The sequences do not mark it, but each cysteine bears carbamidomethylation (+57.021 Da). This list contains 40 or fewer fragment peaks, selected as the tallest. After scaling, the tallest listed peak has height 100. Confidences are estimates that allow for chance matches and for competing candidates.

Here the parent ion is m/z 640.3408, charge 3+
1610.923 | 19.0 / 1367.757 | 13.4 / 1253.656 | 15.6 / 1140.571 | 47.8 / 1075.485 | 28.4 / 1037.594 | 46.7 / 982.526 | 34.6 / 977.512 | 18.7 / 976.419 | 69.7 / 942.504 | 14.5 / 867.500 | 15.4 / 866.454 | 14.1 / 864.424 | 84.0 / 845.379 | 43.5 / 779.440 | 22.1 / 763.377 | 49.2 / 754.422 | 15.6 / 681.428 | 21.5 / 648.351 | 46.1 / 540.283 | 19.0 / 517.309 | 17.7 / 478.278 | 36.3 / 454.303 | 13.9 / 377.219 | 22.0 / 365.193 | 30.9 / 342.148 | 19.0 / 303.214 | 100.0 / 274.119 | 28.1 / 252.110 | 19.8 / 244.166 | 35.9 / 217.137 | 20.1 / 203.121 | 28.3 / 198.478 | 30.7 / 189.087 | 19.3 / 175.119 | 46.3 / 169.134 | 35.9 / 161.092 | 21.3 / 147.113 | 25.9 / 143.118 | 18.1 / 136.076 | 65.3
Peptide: STIGGHLLYLTDMVDKR 0.99
Chemical formula: C84H139N23O26S
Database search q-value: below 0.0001
From protein: Tr-type G domain-containing protein (G4V5Z8)
Matched peaks: {"imm. Y": 136.076, "a2": 161.092, "y1": 175.119, "b2": 189.087, "GGH internal": 252.110, "y2": 303.214, "IGGH internal": 365.193, "y4": 517.309, "y5": 648.351, "y6": 763.377, "b8": 779.440, "y7": 864.424, "b9": 942.504, "y8": 977.512, "y9": 1140.571, "y10": 1253.656}

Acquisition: This sample is of Schistosoma mansoni origin. Recorded for this sample: material: esophageal fragment; time: adult, 45 days after mouse infection. The protease used was trypsin.